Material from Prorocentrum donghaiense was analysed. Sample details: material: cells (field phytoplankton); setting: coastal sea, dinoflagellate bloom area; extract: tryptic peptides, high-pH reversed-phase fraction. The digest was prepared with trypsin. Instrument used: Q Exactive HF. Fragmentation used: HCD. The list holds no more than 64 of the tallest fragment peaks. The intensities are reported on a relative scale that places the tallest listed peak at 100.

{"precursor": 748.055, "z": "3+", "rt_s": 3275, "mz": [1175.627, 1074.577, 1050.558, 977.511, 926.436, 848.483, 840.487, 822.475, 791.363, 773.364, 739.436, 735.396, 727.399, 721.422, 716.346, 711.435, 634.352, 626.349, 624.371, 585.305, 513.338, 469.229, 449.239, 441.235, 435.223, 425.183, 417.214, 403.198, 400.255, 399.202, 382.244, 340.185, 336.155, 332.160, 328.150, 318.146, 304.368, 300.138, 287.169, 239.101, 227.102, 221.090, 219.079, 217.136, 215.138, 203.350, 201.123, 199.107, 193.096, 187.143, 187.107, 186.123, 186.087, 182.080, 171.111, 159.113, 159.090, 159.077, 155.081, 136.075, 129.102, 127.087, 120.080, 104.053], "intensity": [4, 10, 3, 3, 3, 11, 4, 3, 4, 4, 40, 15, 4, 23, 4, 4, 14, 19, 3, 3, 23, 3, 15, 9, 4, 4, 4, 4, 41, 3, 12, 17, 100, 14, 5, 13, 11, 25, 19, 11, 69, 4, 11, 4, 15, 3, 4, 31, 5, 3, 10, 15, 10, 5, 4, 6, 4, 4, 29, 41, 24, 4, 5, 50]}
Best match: VSMLATMGYITPEITGKLPGY (0.50); or VSMLATMGYITPELTGKLPGY (0.50)
The sequence fits with Ile and with Leu.
Observed mass: 2241.143 Da
Fragment annotation for the first candidate:
imm. M 104.05
imm. Y 136.08
a2 159.11
y1 182.08
b2 187.11
y2-H2O 221.09
y2 239.10
int TGK 287.17
b3-H2O 300.14
b3 318.15
int TPE 328.15
int SML 332.16
y3 336.16
int PEI 340.19
int ITGK 400.26
int SMLA 403.20
int MLAT 417.21
int GYIT 435.22
int ITPE 441.24
y4 449.24
b6-H2O 585.31
int PEITGK 626.35
y6 634.35
b7-H2O 716.35
y7 735.40
b8-H2O 773.36
y8 848.48
y10 1074.58
y11 1175.63